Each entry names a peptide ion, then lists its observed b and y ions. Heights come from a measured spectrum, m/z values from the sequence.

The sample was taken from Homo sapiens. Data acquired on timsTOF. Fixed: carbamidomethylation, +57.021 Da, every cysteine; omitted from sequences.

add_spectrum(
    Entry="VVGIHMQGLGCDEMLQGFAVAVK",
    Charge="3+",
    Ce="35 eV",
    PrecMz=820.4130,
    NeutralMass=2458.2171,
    ions=[(317.218,27,"y3"),(383.207,43,"b7^2+"),(410.240,51,"y8^2+"),(416.287,30,"y4"),(487.324,42,"y5"),(576.786,48,"b11^2+"),(596.823,57,"y11^2+"),(634.300,35,"b12^2+"),(634.392,49,"y6"),(691.414,100,"y7"),(698.821,51,"b13^2+"),(764.341,5,"b14^2+"),(765.408,37,"b7"),(819.472,37,"y8"),(820.883,39,"b15^2+"),(822.429,17,"b8"),(884.913,56,"b16^2+"),(913.423,71,"b17^2+"),(932.556,41,"y9"),(935.513,18,"b9"),(992.535,12,"b10"),(1022.476,44,"b19^2+"),(1063.597,20,"y10"),(1131.047,30,"y21^2+"),(1192.639,33,"y11"),(1267.592,32,"b12"),(1307.666,21,"y12")]
)

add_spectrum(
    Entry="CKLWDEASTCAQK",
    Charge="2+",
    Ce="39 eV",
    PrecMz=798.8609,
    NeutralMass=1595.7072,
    ions=[(289.133,80,"b2"),(346.208,72,"y3"),(402.217,100,"b3"),(694.319,40,"y6"),(894.399,50,"y8"),(903.403,21,"b7"),(1009.425,54,"y9"),(1091.483,37,"b9"),(1195.505,70,"y10")]
)

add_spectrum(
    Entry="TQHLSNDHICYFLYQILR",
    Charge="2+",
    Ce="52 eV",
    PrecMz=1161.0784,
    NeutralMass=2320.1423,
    ions=[(367.172,53,"b3"),(480.257,99,"b4"),(692.409,88,"y5"),(796.358,61,"b7"),(933.417,63,"b8"),(952.561,74,"y7"),(1046.501,52,"b9"),(1275.655,100,"y9")]
)

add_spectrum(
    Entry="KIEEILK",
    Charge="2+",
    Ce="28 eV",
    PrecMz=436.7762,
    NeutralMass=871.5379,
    ions=[(260.197,33,"y2"),(371.229,25,"b3"),(373.281,65,"y3"),(500.271,5,"b4"),(502.324,36,"y4"),(613.356,22,"b5"),(631.366,100,"y5"),(726.440,58,"b6"),(744.450,48,"y6")]
)

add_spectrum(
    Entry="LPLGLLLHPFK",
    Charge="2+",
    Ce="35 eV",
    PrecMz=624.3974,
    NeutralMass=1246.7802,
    ions=[(324.228,24,"b3"),(381.250,36,"b4"),(391.234,100,"y3"),(494.334,29,"b5"),(528.293,68,"y4"),(607.418,33,"b6"),(641.377,19,"y5"),(720.502,11,"b7"),(754.461,28,"y6"),(857.561,26,"b8"),(867.545,7,"y7"),(924.567,26,"y8"),(1037.651,17,"y9"),(1134.703,15,"y10")]
)

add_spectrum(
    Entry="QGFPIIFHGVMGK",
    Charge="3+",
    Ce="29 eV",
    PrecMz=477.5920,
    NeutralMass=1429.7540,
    ions=[(314.665,62,"y6^2+"),(434.243,47,"y4"),(491.265,93,"y5"),(501.284,100,"y9^2+"),(549.810,36,"y10^2+"),(628.324,44,"y6"),(775.392,41,"y7"),(888.476,80,"y8")]
)

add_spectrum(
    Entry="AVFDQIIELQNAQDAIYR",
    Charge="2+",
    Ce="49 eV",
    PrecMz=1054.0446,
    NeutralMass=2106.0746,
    ions=[(338.182,17,"y2"),(433.208,59,"b4"),(522.303,52,"y4"),(561.267,72,"b5"),(637.330,100,"y5"),(674.351,39,"b6"),(765.389,42,"y6"),(787.435,35,"b7"),(836.426,57,"y7"),(916.477,37,"b8"),(950.469,50,"y8"),(1029.562,23,"b9"),(1078.528,43,"y9"),(1191.612,18,"y10"),(1320.654,38,"y11"),(1433.738,27,"y12"),(1546.822,44,"y13"),(1656.823,52,"b15")]
)

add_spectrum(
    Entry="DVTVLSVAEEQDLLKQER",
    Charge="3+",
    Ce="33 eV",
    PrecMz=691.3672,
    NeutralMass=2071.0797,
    ions=[(316.150,59,"b3"),(415.219,63,"b4"),(432.220,34,"y3"),(560.315,35,"y4"),(579.809,90,"y9^2+"),(644.331,40,"y10^2+"),(673.399,43,"y5"),(679.849,72,"y11^2+"),(772.899,40,"y13^2+"),(786.483,17,"y6"),(820.941,80,"b15^2+"),(829.441,100,"y14^2+"),(878.976,50,"y15^2+"),(901.510,39,"y7"),(929.499,32,"y16^2+"),(1029.569,78,"y8"),(1158.611,47,"y9"),(1358.691,33,"y11")]
)

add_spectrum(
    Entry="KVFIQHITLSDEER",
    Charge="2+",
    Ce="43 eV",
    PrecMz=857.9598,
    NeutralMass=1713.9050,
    ions=[(304.162,59,"y2"),(375.239,100,"b3"),(488.323,17,"b4"),(616.382,52,"b5"),(635.263,96,"y5"),(748.347,83,"y6"),(753.441,64,"b6"),(849.395,54,"y7"),(866.525,79,"b7"),(962.479,80,"y8"),(967.572,72,"b8"),(1080.656,86,"b9"),(1099.538,83,"y9"),(1227.596,47,"y10"),(1340.680,59,"y11")]
)

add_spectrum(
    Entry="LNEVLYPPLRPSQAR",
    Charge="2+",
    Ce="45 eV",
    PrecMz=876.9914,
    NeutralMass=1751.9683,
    ions=[(357.177,75,"b3"),(456.245,72,"b4"),(558.299,78,"y5"),(569.329,51,"b5"),(714.401,55,"y6"),(827.485,60,"y7"),(829.445,36,"b7"),(1021.590,100,"y9"),(1195.683,36,"b10")]
)

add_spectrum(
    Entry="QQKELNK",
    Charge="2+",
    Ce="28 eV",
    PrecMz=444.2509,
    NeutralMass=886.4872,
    ions=[(261.156,80,"y2"),(374.240,31,"y3"),(385.219,100,"b3"),(503.282,51,"y4"),(514.262,65,"b4"),(627.346,77,"b5"),(631.377,53,"y5"),(741.389,33,"b6"),(759.436,30,"y6")]
)

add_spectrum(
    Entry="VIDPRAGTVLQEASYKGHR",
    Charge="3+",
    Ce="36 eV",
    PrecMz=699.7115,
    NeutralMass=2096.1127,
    ions=[(328.187,59,"b3"),(644.344,38,"y11^2+"),(747.390,43,"y6"),(836.948,100,"y15^2+"),(885.474,77,"y16^2+"),(909.515,60,"b9"),(942.987,43,"y17^2+"),(947.469,79,"y8")]
)

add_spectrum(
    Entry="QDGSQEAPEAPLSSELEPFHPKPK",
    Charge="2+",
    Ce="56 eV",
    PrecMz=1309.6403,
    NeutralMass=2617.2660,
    ions=[(469.313,68,"y4"),(645.247,49,"b6"),(716.285,60,"b7"),(850.493,67,"y7"),(1013.417,42,"b10"),(1310.586,100,"b13")]
)